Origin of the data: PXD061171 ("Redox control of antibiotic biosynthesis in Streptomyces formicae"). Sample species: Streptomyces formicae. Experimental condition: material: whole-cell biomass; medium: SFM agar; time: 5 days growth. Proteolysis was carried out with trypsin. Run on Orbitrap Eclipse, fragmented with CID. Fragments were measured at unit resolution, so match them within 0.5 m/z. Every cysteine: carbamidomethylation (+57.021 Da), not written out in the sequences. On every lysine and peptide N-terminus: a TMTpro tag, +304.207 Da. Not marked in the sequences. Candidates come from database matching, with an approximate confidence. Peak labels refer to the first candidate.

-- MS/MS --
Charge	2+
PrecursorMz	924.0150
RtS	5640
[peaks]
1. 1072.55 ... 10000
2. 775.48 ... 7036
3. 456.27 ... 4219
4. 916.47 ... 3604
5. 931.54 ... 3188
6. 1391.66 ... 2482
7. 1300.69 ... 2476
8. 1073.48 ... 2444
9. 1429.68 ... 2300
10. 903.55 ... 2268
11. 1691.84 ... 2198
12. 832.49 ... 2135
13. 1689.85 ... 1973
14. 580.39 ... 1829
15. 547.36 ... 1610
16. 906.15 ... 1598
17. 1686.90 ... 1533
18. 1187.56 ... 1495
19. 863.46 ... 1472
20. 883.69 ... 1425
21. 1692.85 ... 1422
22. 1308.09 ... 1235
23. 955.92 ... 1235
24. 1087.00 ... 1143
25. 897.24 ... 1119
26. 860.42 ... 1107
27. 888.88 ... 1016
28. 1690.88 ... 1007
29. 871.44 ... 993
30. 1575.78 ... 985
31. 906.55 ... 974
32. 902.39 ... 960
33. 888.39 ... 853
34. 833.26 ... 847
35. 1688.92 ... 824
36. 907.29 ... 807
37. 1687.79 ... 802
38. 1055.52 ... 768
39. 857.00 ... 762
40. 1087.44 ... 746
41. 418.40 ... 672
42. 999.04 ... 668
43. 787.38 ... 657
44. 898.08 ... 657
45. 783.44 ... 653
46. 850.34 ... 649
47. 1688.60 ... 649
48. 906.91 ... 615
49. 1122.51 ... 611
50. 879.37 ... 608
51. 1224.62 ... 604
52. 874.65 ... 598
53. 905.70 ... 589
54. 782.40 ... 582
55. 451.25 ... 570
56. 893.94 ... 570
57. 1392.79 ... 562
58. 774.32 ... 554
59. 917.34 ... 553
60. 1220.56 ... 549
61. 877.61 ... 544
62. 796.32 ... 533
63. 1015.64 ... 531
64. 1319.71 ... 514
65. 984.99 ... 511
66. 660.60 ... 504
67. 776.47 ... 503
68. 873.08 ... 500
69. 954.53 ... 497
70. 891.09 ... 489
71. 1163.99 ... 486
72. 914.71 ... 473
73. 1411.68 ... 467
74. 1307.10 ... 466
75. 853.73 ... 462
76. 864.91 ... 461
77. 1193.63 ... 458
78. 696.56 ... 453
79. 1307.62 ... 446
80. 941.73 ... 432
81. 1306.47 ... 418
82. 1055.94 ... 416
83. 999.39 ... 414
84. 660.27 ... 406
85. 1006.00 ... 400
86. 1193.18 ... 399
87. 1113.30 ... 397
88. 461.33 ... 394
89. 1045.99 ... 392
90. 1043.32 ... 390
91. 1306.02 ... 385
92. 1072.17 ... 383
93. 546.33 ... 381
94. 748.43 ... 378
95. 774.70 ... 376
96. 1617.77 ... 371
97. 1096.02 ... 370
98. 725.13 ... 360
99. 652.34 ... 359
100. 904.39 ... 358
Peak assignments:
456.27	y4
916.47	y8
1015.64	y9 +V
1072.55	y10 +G
1187.56	y11 +D
1300.69	y12 +L
1429.68	y13 +E
418.40	b1 +L
547.36	b2 +E
775.48	b4 +LD
832.49	b5 +G
931.54	b6 +V
1391.66	b10
1575.78	b12 +LA
1055.52	y10-NH3
1411.68	y13-H2O
903.55	a6
776.47	b4 M+1
917.34	y8 M+1
1073.48	y10 M+1
1392.79	b10 M+1
Best candidate: LELDGVPFTDLAPR (0.99)
Elemental formula: C78[13C]7H136N18[15N]2O25
Error: -0.4 ppm
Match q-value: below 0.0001
Protein's organism: Streptomyces formicae
Measured neutral mass: 1846.015 Da
Order taken from the database: P7-D10, L11-A12, P13-R14